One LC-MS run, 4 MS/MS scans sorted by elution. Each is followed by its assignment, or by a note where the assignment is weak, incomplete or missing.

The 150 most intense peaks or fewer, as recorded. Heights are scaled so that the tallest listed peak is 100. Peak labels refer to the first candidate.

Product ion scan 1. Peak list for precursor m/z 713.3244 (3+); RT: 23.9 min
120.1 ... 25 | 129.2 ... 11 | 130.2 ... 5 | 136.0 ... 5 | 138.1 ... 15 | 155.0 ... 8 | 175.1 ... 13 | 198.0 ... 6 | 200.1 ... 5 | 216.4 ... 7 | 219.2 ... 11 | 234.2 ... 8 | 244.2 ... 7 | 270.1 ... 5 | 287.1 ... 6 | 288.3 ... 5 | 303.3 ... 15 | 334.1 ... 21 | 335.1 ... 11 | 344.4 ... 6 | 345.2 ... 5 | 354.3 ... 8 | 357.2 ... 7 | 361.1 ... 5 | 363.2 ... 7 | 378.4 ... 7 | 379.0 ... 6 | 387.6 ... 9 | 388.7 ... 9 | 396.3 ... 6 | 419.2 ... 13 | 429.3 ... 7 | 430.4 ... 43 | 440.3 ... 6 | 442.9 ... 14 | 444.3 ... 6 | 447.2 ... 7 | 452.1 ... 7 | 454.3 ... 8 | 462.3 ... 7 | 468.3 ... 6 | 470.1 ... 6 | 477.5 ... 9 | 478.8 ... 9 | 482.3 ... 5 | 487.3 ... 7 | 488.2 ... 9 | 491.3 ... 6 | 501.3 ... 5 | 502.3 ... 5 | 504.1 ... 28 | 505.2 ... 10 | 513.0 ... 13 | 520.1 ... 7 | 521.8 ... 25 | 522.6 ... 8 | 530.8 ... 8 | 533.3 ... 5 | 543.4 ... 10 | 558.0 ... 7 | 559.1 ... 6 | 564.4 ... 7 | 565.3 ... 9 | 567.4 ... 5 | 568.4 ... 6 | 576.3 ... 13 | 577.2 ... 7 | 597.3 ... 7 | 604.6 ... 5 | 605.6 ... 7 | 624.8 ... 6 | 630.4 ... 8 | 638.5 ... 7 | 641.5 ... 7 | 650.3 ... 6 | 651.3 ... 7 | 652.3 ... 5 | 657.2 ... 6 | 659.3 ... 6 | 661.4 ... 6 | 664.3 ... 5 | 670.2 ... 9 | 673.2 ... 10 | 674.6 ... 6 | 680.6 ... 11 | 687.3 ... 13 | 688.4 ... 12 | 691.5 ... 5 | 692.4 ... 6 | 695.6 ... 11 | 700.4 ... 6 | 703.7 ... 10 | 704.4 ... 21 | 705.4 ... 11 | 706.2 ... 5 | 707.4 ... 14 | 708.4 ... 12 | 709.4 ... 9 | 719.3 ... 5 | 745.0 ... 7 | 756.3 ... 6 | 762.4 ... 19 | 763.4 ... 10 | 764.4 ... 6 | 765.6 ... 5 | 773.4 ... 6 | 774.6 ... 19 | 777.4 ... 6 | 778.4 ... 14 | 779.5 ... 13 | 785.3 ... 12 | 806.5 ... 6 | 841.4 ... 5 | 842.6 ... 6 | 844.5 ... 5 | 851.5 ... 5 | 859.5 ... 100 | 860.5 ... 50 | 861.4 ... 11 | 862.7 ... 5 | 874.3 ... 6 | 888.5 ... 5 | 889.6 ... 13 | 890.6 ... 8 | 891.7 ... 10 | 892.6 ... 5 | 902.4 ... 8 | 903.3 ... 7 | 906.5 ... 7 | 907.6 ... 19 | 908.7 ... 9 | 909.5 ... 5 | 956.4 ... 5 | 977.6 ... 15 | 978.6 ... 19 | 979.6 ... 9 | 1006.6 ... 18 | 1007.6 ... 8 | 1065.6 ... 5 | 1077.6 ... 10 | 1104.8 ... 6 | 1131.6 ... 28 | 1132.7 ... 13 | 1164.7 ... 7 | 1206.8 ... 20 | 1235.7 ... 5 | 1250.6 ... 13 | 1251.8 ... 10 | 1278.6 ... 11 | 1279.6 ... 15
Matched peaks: 120.1 -> F immonium; 129.2 -> a1; 175.1 -> y1; 244.2 -> b2; 303.3 -> y3; 430.4 -> y9^2; 444.3 -> b4; 501.3 -> b5; 504.1 -> y10^2; 521.8 -> b11-H2O^2; 576.3 -> y6; 577.2 -> y6 isotope; 630.4 -> b6; 687.3 -> b7 or y7-H2O; 705.4 -> y7; 706.2 -> y7 isotope; 762.4 -> y8; 763.4 -> y8 isotope; 859.5 -> y9; 902.4 -> b9; 1006.6 -> y10; 1007.6 -> y10 isotope; 1077.6 -> y11; 1131.6 -> b12; 1132.7 -> b12 isotope; 1164.7 -> y12; 1235.7 -> y13; 1278.6 -> b13
Likeliest peptide: RSEAGEGSQASAFPGEASDAGR at M+1
ID confidence: very strong
Modifications: none

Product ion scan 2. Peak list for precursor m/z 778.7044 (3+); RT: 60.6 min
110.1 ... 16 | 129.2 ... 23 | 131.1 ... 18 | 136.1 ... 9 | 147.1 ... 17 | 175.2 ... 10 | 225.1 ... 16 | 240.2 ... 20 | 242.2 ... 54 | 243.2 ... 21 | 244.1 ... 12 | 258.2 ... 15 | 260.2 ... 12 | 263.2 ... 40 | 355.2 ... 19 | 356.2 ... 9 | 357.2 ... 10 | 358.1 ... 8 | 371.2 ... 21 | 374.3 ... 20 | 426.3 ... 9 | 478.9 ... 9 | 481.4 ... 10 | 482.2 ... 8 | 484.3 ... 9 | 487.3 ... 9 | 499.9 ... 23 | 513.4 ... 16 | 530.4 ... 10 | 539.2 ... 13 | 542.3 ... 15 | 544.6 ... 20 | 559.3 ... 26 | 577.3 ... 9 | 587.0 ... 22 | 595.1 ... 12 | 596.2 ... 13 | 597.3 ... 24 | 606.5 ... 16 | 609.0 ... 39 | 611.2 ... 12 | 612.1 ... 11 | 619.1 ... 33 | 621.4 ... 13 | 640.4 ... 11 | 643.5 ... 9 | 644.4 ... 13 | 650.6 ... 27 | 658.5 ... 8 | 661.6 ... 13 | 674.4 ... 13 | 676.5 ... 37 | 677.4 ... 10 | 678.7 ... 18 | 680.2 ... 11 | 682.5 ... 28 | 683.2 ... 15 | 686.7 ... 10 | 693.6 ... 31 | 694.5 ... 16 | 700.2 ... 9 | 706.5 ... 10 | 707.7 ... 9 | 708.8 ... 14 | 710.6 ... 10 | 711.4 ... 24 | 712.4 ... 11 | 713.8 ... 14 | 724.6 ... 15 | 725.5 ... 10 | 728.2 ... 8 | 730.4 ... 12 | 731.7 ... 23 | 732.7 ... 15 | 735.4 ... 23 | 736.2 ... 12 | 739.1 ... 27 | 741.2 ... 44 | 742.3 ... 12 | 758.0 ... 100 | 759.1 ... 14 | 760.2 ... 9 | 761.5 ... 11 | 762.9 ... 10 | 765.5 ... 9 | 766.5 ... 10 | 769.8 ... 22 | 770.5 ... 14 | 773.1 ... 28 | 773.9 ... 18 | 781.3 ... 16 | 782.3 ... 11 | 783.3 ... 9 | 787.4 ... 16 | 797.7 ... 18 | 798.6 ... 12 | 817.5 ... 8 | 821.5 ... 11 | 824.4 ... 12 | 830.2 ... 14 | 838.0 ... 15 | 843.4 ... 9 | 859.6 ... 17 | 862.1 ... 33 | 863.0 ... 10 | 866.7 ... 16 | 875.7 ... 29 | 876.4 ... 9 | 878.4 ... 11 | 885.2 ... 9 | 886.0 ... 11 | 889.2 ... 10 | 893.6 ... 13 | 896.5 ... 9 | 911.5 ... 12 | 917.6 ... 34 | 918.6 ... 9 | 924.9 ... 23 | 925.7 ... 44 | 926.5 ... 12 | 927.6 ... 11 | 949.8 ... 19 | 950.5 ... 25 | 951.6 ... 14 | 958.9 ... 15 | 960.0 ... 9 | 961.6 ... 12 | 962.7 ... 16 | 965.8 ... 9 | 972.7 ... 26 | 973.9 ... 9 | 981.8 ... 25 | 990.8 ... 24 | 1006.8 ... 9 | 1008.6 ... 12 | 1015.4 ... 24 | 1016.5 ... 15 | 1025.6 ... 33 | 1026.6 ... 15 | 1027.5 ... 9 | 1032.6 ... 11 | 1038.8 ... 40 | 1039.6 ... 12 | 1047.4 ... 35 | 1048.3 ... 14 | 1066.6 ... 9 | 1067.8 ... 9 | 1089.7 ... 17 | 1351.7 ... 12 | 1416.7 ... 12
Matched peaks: 110.1 -> H immonium; 136.1 -> Y immonium; 175.2 -> y1; 242.2 -> b2; 355.2 -> b3; 484.3 -> b4; 597.3 -> y5; 619.1 -> y11^2; 676.5 -> y12^2; 711.4 -> y6; 712.4 -> y6 isotope; 797.7 -> y14^2; 824.4 -> y7; 862.1 -> y15^2; 925.7 -> y16^2; 961.6 -> y8; 1032.6 -> y9; 1047.4 -> y18^2; 1089.7 -> y10; 1351.7 -> y12
Likeliest peptide: IQLEQEIEN(deam)M(ox)GAHLNAYTSR
ID confidence: very strong
Modifications: deamidation on N9 and oxidation on M10
Taxon: Toxoplasma gondii

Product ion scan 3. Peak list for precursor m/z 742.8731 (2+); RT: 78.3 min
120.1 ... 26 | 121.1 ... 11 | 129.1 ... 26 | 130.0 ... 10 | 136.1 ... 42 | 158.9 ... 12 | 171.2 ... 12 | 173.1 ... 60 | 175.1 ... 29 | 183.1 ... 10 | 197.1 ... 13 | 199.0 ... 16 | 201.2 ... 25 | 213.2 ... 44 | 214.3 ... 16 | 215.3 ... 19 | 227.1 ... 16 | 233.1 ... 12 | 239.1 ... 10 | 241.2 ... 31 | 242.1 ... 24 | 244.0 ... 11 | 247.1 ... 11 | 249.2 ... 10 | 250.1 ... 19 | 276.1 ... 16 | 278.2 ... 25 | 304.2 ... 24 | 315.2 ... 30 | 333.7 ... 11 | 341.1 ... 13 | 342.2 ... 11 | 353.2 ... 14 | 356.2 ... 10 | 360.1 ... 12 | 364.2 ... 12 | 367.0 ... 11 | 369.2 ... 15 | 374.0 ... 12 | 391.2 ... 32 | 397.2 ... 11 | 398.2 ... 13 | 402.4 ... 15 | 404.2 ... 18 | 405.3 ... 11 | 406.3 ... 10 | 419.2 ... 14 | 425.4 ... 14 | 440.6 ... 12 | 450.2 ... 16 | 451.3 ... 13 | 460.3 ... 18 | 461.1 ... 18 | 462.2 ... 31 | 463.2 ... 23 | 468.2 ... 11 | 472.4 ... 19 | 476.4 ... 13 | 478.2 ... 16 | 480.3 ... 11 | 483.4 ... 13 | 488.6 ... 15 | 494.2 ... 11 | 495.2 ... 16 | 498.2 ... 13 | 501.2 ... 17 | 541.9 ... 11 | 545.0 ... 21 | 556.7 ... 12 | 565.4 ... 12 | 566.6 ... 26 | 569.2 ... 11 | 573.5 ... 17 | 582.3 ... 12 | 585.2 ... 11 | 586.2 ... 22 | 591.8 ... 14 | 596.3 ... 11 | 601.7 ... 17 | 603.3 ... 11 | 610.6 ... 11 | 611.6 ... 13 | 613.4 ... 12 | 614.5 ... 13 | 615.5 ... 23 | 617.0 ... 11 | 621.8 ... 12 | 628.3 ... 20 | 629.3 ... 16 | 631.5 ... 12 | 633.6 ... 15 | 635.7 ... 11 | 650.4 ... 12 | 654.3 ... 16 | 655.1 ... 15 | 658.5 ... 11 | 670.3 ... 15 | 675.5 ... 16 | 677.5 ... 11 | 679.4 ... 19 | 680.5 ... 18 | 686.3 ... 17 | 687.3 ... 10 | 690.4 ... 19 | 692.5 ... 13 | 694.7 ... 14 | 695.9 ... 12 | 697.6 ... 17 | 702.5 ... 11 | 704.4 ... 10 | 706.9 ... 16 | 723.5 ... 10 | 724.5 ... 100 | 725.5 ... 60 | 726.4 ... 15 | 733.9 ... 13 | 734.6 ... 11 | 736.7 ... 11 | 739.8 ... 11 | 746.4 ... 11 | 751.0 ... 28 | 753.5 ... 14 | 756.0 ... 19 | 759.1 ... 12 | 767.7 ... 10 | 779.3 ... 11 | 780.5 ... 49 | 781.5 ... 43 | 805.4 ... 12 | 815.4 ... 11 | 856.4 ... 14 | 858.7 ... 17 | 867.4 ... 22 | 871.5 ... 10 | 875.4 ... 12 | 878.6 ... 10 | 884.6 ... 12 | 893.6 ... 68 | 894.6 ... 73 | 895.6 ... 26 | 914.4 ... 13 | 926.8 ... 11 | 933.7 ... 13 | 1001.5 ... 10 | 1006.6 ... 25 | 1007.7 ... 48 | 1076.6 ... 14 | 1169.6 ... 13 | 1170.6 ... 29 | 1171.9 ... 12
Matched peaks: 120.1 -> F immonium; 136.1 -> Y immonium; 173.1 -> a2; 175.1 -> y1; 183.1 -> b2-H2O; 201.2 -> b2; 304.2 -> y2; 315.2 -> b3; 391.2 -> y6^2; 419.2 -> y3; 460.3 -> b4-H2O; 478.2 -> b4; 704.4 -> b6; 733.9 -> parent-H2O^2; 781.5 -> y6; 805.4 -> b7; 894.6 -> y7; 895.6 -> y7 isotope; 1007.7 -> y8; 1170.6 -> y9
Likeliest peptide: SLNYLLTNFN(deam)ER
ID confidence: moderate
Alternatives: SLNYLLTN(deam)FNER (very weak)
Localization is not certain.
Taxon: Toxoplasma gondii

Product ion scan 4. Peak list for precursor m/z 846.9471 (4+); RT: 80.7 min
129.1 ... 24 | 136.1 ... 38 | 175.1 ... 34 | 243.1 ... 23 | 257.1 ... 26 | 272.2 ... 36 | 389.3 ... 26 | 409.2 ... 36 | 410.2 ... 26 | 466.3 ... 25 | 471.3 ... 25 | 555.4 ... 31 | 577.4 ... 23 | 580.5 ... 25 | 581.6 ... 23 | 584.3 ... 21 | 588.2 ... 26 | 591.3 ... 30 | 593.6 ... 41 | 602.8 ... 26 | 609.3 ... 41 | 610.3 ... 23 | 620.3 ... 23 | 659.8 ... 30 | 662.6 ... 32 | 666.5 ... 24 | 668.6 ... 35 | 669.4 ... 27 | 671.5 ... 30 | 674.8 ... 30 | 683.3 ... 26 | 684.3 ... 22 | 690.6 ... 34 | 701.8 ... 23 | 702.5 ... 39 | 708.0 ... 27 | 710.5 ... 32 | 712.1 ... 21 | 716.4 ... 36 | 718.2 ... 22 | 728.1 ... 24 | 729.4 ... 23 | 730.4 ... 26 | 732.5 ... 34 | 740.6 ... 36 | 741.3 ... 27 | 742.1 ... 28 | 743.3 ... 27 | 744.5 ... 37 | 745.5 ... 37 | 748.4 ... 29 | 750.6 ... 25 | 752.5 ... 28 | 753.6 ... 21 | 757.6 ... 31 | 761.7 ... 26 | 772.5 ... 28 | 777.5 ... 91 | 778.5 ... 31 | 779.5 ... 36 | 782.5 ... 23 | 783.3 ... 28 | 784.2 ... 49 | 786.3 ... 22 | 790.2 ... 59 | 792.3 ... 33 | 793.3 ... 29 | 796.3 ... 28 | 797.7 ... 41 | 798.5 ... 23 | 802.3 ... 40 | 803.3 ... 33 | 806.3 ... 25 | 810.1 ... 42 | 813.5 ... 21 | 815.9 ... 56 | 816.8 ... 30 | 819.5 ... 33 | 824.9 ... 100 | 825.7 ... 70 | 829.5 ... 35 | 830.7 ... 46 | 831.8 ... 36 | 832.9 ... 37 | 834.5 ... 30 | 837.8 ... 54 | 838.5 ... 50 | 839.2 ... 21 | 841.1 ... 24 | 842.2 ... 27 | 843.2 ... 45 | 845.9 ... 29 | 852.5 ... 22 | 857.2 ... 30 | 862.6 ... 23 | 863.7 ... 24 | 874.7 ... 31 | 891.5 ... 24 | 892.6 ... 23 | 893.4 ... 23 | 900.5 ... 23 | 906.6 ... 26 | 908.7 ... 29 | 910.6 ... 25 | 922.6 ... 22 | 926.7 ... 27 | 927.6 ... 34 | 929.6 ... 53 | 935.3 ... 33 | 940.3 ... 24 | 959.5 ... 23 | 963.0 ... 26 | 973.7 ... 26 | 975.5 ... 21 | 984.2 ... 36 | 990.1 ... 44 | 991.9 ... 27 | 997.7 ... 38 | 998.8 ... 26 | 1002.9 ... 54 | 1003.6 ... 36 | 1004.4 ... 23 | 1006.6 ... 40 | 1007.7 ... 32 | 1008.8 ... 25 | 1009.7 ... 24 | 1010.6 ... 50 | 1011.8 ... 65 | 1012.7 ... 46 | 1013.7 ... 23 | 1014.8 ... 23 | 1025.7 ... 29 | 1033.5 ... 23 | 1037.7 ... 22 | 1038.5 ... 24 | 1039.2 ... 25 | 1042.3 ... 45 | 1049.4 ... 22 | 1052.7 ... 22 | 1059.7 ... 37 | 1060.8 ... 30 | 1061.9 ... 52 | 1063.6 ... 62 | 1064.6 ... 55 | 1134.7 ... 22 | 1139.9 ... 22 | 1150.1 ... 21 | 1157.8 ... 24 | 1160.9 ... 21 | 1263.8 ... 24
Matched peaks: 136.1 -> Y immonium; 175.1 -> y1; 257.1 -> b2; 409.2 -> y3; 466.3 -> b4-NH3; 609.3 -> y5; 710.5 -> b6; 777.5 -> y7; 778.5 -> y7 isotope; 841.1 -> b15^2; 852.5 -> y16^2; 891.5 -> y8; 1006.6 -> y9; 1007.7 -> y9 isotope; 1011.8 -> b18^2; 1025.7 -> b9; 1063.6 -> y10; 1134.7 -> y11; 1263.8 -> y12
Likeliest peptide: QQLLVKGEEPVKFSPPPFVEAGDNPASIAYR at M+1
ID confidence: very strong
Modifications: none
Taxon: Toxoplasma gondii

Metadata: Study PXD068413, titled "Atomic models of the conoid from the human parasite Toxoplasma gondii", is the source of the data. The sample material stems from Toxoplasma gondii. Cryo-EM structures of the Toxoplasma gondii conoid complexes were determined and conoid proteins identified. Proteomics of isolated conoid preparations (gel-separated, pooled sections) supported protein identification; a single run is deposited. The proteins were cleaved with trypsin. The experiment used Orbitrap Eclipse as its mass spectrometer. The fragment scans are low resolution (about ±0.5 m/z).